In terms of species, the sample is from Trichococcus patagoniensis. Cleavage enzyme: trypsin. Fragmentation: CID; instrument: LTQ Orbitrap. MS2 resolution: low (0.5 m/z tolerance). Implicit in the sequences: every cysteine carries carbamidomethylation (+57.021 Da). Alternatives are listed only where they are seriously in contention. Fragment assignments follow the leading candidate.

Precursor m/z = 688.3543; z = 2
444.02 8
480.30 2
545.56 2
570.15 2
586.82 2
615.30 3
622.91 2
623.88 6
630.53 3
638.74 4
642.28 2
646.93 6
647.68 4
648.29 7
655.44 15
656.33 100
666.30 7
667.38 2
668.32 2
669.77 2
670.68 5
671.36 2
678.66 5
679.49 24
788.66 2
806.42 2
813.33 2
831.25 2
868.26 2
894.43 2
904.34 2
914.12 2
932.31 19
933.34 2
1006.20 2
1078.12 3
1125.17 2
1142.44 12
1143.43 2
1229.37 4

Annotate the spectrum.
444.02 -> y4, 1006.20 -> y9, 570.15 -> b5, 831.25 -> b7 +M[Oxidation]N, 932.31 -> b8 +T, 1142.44 -> b10 +PL, 1229.37 -> b11 +S, 914.12 -> b8-H2O, 679.49 -> p-H2O²⁺, 933.34 -> b8+i, 1143.43 -> b10+i

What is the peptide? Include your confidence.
{"NVRAEM[Oxidation]NTPLSK": "very strong, 99%"}

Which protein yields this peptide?
Valine--tRNA ligase (valS, A0A2T5IR62), residues 738 to 749.

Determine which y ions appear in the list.
y4 and y9.